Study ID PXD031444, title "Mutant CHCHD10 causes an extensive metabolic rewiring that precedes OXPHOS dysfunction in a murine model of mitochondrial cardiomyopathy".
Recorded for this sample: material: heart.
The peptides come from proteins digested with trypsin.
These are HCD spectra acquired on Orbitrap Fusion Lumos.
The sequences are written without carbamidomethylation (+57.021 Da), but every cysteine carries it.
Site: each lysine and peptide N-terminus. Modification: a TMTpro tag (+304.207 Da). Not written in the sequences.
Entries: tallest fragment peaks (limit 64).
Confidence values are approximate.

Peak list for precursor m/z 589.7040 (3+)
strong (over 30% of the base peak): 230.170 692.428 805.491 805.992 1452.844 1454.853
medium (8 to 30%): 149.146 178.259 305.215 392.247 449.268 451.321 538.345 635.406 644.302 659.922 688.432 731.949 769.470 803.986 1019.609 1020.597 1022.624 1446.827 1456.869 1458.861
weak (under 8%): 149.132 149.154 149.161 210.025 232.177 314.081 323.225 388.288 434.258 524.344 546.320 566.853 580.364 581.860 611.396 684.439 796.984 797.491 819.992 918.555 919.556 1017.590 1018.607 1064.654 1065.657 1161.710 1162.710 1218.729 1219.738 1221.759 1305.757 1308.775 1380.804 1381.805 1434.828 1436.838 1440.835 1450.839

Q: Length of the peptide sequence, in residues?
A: 9 residues in total.

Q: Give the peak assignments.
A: [(451.321, "y1 +K"), (635.406, "y3 +PS"), (692.428, "y4 +G"), (611.396, "y6²⁺ +PK"), (659.922, "y7²⁺ +P"), (688.432, "y8²⁺ +G"), (392.247, "b1 +S"), (449.268, "b2 +G"), (546.320, "b3 +P"), (566.853, "b6²⁺ +PKG"), (684.439, "GPPK internal"), (305.215, "intact tag")]

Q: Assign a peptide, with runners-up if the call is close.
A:
1. SGPPKGPSK	99%

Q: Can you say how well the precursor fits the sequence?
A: The mass error is +1.7 ppm, as the calculated m/z is 589.7030.

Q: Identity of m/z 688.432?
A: m/z: 688.432 | Ion: y8²⁺ | Description: the last 8 residues (GPPKGPSK), charge 2+

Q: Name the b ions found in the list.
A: b1, b2, b3 and b6.

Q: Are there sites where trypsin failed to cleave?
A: 1 missed, following K5.